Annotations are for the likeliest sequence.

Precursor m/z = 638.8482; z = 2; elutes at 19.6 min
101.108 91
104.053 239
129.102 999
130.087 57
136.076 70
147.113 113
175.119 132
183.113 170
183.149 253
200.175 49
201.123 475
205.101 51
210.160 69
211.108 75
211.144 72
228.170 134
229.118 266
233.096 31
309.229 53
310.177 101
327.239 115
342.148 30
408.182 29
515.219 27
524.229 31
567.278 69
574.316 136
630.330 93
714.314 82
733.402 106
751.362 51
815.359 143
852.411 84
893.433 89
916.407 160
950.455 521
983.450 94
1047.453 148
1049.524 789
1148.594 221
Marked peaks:
- y1+ +R, 175.12
- y6+, 733.40
- y7+ +C[+57.0215], 893.43
- y8+ +G, 950.46
- y9+ +V, 1049.52
- y10+ +V, 1148.59
- b2+ +KV, 228.17
- b3+ +V, 327.24
- b2-H2O+, 210.16
- b2-NH3+, 211.14
- b3-H2O+, 309.23
- a1+, 101.11
- a2+, 200.18
- prec-NH3++, 630.33
Match: KVVGC[+57.0215]SC[+57.0215]VVIR
Confidence in the match: secure
Other candidates: -
Modified residues: carbamidomethylation on C5 and carbamidomethylation on C7 | Formula: C53H97N17O15S2 | Precursor mass error: +2.1 ppm | Share of listed intensity explained: 39% | Cleavages seen: 6 of 10 | From protein: 40S ribosomal protein S12 (PSYICH_LOCUS11156, A0A9P0D6X1) | Location: 111-121 | Protein's organism: Psylliodes chrysocephalus | Neutral mass: 1275.682 Da
Probably co-isolated: EVMTTM[+15.9949]EQYK (2+), giving y1+ 147.11, b2+ 229.12, y2+ 310.18, y4+ 567.28, y5+ 714.31, y6+ 815.36, y7+ 916.41, y8+ 1047.45

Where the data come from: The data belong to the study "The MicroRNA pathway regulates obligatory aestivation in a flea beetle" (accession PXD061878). In terms of species, the sample is from Psylliodes chrysocephalus. Experimental condition: material: whole body, adult females (pool of 4). Digested with trypsin. Acquisition details: instrument Q Exactive, fragmentation HCD.